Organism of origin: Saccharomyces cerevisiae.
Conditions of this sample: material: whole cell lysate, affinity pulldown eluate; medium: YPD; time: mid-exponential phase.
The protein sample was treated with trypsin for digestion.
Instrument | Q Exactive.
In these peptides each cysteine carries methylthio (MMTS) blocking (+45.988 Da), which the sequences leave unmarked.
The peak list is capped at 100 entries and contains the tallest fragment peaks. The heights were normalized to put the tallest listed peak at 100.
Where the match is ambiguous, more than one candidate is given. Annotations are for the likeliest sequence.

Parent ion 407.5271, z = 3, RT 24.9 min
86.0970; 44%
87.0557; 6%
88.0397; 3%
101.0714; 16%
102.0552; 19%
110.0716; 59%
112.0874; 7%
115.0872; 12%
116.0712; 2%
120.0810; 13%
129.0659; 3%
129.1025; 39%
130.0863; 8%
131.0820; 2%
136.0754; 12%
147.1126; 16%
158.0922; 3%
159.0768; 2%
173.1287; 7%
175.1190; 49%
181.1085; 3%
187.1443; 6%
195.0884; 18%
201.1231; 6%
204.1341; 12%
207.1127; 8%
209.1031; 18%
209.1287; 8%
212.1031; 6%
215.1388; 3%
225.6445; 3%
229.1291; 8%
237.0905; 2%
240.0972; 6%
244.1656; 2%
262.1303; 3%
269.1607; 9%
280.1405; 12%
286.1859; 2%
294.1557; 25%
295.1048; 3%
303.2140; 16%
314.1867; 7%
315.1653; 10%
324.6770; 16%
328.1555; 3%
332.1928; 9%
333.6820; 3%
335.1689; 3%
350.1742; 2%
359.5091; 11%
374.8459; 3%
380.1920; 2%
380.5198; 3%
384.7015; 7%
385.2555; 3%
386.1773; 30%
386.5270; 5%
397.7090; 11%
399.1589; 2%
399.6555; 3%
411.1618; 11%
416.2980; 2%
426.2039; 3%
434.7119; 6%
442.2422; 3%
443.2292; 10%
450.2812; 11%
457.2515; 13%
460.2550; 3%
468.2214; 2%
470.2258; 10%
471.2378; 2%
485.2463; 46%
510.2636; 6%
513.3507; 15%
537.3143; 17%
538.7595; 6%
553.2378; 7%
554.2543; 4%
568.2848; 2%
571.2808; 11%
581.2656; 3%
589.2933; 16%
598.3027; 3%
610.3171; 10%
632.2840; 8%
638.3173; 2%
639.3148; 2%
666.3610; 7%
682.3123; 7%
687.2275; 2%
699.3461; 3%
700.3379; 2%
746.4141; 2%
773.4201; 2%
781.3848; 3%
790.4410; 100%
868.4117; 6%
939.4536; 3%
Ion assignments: 87.0557 a(1) | 88.0397 imm. D | 101.0714 imm. Q | 102.0552 imm. E | 112.0874 imm. R-NH3 | 129.1025 y(1)-H2O | 130.0863 y(1)-NH3 | 147.1126 y(1) | 204.1341 y(2) | 315.1653 y(3)-NH3 | 332.1928 y(3) | 386.1773 b(3) | 442.2422 y(4)-H2O | 443.2292 y(4)-NH3 | 457.2515 a(4) | 460.2550 y(4) | 468.2214 b(4)-NH3 | 485.2463 b(4) | 568.2848 b(5)-CH4SO | 571.2808 y(5)-H2O | 589.2933 y(5) | 632.2840 b(5)
Candidate: NRDVM(+15.99)EQQGK (confidence 99%)
Molecular formula: C47H81N17O19S
Calculated mass: 1219.5615 Da
Share of listed intensity explained: 29%
Protein: Threonine--tRNA ligase, cytoplasmic (THS1, P04801)
Protein positions: 698-707
Organism: Saccharomyces cerevisiae
Probable co-eluting peptide: AAHASDESFKR [z=3] - 175.1190 y(1) | 280.1405 b(3) | 303.2140 y(2) | 450.2812 y(3) | 537.3143 y(4) | 553.2378 b(6) | 666.3610 y(5) | 781.3848 y(6) | 868.4117 y(7) | 939.4536 y(8)